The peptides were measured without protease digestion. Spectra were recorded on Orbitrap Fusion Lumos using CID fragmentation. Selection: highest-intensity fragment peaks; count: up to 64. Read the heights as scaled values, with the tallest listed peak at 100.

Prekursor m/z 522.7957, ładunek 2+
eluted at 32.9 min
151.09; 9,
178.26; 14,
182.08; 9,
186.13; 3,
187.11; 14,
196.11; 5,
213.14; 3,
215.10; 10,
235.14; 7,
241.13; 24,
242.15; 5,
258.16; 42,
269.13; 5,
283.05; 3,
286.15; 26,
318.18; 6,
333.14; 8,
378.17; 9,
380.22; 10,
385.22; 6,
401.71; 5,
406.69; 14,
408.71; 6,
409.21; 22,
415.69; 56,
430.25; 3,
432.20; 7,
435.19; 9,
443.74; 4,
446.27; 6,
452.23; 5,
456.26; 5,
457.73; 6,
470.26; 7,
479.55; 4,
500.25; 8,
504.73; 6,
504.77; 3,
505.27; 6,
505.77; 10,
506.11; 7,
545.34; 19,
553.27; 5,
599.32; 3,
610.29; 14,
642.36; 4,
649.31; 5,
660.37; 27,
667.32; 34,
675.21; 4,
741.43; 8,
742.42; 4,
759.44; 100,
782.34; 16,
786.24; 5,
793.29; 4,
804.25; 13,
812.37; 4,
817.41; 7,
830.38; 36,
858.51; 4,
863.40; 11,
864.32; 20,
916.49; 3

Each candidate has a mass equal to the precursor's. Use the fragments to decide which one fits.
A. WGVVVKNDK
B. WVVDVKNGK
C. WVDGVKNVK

WVVDVKNGK, option B. Count of matched b and y ions: 1 for A, 11 for B and 4 for C.

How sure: almost certain
Assigned peaks: 187.11 [y2-NH3] | 258.16 [a2] | 286.15 [b2] | 318.18 [y3] | 380.22 [y7++] | 385.22 [b3] | 446.27 [y4] | 500.25 [b4] | 545.34 [y5] | 599.32 [b5] | 642.36 [y6-H2O] | 660.37 [y6] | 741.43 [y7-H2O] | 742.42 [y7-NH3] | 759.44 [y7] | 858.51 [y8]
Probable co-eluting peptide: DVYGGTNRY/2 at m/z 522.74, with 182.08 [y1] | 215.10 [b2] | 378.17 [b3] | 435.19 [b4] | 452.23 [y3] | 553.27 [y4] | 610.29 [y5] | 667.32 [y6] | 830.38 [y7] | 863.40 [b8]